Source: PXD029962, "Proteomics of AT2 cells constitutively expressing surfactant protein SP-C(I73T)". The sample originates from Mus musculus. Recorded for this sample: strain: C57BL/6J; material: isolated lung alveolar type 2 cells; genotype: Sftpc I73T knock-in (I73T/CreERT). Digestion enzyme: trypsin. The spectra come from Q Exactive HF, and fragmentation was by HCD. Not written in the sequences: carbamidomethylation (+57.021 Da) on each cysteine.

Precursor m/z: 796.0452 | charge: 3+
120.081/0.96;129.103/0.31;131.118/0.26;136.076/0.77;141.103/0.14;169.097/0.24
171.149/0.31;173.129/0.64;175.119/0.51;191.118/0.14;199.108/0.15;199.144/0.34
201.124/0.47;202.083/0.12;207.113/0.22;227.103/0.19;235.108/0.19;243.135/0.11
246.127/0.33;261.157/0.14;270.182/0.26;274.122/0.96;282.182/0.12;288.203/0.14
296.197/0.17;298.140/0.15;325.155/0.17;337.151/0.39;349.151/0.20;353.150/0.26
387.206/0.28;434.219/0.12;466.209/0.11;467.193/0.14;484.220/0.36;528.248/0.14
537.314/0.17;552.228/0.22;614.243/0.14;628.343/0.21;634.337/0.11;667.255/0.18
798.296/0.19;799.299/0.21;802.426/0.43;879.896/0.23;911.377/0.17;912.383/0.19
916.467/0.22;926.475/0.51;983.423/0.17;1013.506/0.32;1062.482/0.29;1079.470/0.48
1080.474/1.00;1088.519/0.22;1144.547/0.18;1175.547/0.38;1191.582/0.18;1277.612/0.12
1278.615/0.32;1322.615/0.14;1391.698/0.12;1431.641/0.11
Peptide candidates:
1. ICILEPETGNDMSPYEAYKR (0.90)
PTMs: only the fixed ones; Chemical formula: C103H160N26O35S2; Precursor mass error: +6.6 ppm; Backbone bonds with an ion: 7 of 19; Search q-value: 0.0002; Protein match: Envoplakin (Evpl, Q9D952); Residues: 1687-1706; Species: Mus musculus
Identified fragments:
175.12,y1 +R
537.31,y4 +AYK
926.48,y7 +PYE
1144.55,y9 +MS
274.12,b2 +IC
387.21,b3 +I
1013.51,b9
246.13,a2
614.24,internal PETGND
136.08,immonium Y
Probably mixed in: FSGGYPALMDCMNK, charge 2, m/z 795.84; its peaks: b2 235.11, y2 261.16, b4 349.15, y4 552.23, y5 667.26, y6 798.30, y7 911.38, y9 1079.47